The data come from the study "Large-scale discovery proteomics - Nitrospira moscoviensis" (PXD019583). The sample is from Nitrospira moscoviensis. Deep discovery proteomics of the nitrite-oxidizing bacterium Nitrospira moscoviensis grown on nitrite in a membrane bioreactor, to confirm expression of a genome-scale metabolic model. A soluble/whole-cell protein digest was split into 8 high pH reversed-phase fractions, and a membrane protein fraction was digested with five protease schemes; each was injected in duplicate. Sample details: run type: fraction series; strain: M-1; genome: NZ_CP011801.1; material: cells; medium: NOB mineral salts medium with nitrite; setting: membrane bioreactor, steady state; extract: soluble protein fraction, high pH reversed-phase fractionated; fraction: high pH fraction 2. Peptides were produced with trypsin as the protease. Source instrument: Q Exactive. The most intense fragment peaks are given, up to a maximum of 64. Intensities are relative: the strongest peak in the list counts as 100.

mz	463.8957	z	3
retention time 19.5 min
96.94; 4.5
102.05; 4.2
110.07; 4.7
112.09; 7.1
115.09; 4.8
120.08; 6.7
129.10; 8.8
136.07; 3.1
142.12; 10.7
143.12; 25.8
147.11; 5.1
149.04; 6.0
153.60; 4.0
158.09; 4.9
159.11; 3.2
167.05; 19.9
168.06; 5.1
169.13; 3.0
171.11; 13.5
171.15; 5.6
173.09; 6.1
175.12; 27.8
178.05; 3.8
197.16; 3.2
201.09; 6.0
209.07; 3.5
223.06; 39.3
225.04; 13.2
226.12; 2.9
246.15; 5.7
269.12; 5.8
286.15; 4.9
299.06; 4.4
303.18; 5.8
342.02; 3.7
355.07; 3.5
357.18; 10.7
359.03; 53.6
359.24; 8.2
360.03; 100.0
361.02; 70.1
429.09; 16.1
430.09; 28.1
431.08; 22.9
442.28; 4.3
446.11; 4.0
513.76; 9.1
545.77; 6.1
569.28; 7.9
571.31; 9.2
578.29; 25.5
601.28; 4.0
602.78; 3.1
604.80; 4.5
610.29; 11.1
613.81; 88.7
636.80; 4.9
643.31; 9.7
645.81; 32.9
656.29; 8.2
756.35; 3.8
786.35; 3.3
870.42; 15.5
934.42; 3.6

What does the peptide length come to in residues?
It contains 12 residues.

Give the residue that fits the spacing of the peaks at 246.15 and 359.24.
The peaks are 113.09 apart, matching leucine or isoleucine (L/I) with residue mass 113.08.

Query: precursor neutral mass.
Neutral mass: 1388.665 Da; formula: (m/z − 1.00728) × 3.

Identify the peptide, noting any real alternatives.
VAERPSDEM[+15.9949]LAR
Confidence in the match: near certain, 99%

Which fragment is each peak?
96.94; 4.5 unknown
102.05; 4.2 immonium E
110.07; 4.7 unknown
112.09; 7.1 immonium R-NH3
115.09; 4.8 unknown
120.08; 6.7 unknown
129.10; 8.8 unknown
136.07; 3.1 unknown
142.12; 10.7 unknown
143.12; 25.8 a2+
147.11; 5.1 unknown
149.04; 6.0 unknown
153.60; 4.0 unknown
158.09; 4.9 y1-NH3+
159.11; 3.2 unknown
167.05; 19.9 unknown
168.06; 5.1 unknown
169.13; 3.0 unknown
171.11; 13.5 b2+
171.15; 5.6 unknown
173.09; 6.1 unknown
175.12; 27.8 y1+
178.05; 3.8 unknown
197.16; 3.2 unknown
201.09; 6.0 unknown
209.07; 3.5 unknown
223.06; 39.3 unknown
225.04; 13.2 unknown
226.12; 2.9 unknown
246.15; 5.7 y2+
269.12; 5.8 unknown
286.15; 4.9 unknown
299.06; 4.4 unknown
303.18; 5.8 unknown
342.02; 3.7 unknown
355.07; 3.5 unknown
357.18; 10.7 unknown
359.03; 53.6 unknown
359.24; 8.2 y3+
360.03; 100.0 unknown
361.02; 70.1 unknown
429.09; 16.1 unknown
430.09; 28.1 unknown
431.08; 22.9 unknown
442.28; 4.3 y4-CH4SO+
446.11; 4.0 unknown
513.76; 9.1 y9-CH4SO++
545.77; 6.1 y9++
569.28; 7.9 unknown
571.31; 9.2 unknown
578.29; 25.5 y10-CH4SO++
601.28; 4.0 y10-H2O++
602.78; 3.1 unknown
604.80; 4.5 unknown
610.29; 11.1 y10++
613.81; 88.7 y11-CH4SO++
636.80; 4.9 y11-H2O++
643.31; 9.7 unknown
645.81; 32.9 y11++
656.29; 8.2 unknown
756.35; 3.8 unknown
786.35; 3.3 unknown
870.42; 15.5 y8-CH4SO+
934.42; 3.6 y8+

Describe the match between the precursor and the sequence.
m/z (calc) = 463.8979; error = -4.7 ppm.

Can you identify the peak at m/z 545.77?
The ion at m/z 545.77 is y9++, corresponding to the last 9 residues (RPSDEMLAR), charge 2+.

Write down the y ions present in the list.
y1, y2, y3, y8, y9, y10 and y11.

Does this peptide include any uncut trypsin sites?
Missed cleavages: none.